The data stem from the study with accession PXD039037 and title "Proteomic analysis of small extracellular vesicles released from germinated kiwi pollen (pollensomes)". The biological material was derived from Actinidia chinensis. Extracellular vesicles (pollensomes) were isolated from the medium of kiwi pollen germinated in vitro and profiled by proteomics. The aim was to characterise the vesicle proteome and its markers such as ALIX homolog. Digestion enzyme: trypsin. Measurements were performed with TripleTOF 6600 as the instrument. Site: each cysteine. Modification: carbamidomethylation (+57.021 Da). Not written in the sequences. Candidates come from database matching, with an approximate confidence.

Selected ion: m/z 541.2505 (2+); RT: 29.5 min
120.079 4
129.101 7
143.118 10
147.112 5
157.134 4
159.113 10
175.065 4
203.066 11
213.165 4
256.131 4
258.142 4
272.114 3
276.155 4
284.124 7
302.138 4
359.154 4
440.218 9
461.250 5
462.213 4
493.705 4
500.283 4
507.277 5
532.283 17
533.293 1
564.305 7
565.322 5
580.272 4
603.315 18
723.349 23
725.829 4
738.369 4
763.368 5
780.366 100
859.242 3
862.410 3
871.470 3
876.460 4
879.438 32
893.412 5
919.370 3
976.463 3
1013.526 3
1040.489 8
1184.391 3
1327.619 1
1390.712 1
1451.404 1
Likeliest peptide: DSVGWNFEK (99%)
Elemental formula: C49H68N12O16 | Calculated mass: 1080.4876 Da | Error: -1.1 ppm | Backbone bonds with an ion: 5 of 8 | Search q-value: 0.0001 | Taxon: Actinidia chinensis | Measured neutral mass: 1080.486 Da | Order not shown by the fragments: D1-S2, W5-F7
Marked peaks: 780.366: y6, 879.438: y7, 723.349: y5, 203.066: b2, 440.218: y7++, 129.101: y1-H2O, 284.124: b3-H2O, 147.112: y1, 120.079: Imm-F, 258.142: y2-H2O, 276.155: y2, 302.138: b3, 359.154: b4, 862.410: y7-NH3